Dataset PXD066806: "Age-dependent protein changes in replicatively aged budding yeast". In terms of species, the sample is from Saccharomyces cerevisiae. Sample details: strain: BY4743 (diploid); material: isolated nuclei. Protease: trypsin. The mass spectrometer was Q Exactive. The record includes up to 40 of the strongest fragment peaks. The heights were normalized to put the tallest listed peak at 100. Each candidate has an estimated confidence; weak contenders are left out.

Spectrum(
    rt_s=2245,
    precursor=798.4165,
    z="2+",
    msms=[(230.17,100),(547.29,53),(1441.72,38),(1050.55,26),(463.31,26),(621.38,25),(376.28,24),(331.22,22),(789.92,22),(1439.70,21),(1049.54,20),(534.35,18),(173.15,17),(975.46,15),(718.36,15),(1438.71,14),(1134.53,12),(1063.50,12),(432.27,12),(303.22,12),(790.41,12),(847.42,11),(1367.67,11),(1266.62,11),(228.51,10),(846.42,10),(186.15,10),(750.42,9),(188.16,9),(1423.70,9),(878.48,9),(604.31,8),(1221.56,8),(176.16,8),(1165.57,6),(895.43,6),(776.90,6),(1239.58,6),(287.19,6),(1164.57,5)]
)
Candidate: [+229.1629]-TTDGNQESASK[+229.1629]
Assignment confidence: 0.99
Mods: a TMT 6/10/11-plex tag on the N-terminus and a TMT 6/10/11-plex tag on K11
Calculated mass: 1594.8204 Da
Error: -1.2 ppm
Intensity explained: 58%
Bonds covered: 10 of 10
From protein: LETM1 domain-containing protein YLH47, mitochondrial (YLH47, Q06493)
Order taken from the database: none
Peaks accounted for: 230.17 (whole tag), 303.22 (a1), 331.22 (b1), 376.28 (y1), 432.27 (b2), 463.31 (y2), 534.35 (y3), 547.29 (b3), 604.31 (b4), 621.38 (y4), 718.36 (b5), 750.42 (y5), 846.42 (b6), 878.48 (y6), 975.46 (b7), 1049.54 (y8), 1164.57 (y9), 1165.57 (y9 13C)